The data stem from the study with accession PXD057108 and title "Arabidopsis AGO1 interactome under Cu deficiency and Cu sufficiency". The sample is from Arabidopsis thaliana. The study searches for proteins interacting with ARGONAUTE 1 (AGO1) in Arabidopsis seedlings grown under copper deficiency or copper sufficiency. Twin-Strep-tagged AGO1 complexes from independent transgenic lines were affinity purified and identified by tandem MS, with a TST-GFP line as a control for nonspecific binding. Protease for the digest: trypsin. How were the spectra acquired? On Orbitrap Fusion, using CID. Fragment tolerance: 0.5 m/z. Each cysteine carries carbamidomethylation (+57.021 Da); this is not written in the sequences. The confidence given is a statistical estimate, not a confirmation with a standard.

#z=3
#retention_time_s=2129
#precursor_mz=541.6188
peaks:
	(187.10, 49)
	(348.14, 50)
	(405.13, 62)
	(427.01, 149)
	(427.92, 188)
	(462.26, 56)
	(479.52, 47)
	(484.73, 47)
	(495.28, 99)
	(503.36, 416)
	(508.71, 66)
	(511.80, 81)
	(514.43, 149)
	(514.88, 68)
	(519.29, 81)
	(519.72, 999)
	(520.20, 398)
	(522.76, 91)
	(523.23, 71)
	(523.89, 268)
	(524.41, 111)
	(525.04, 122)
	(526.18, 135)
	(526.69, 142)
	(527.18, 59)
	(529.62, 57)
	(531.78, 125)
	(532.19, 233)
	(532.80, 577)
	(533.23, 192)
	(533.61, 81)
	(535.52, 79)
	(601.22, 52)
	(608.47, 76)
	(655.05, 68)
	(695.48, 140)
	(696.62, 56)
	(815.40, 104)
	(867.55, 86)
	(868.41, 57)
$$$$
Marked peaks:
m/z 495.28: y4
m/z 608.47: y5 +I
m/z 695.48: y6 +S
m/z 405.13: y7++ +L
m/z 462.26: y8++ +D
m/z 511.80: y9++ +V
m/z 655.05: y12++ +GND
m/z 601.22: b6
m/z 815.40: b8 +VD
m/z 696.62: y6 isotope
What it could be:
#1 DAKGNDVDLSIYKGK | 0.99
Bonds covered: 7 of 14; Observed mass: 1621.835 Da; Order not shown by the fragments: D1-K3, G4-D6, Y12-K15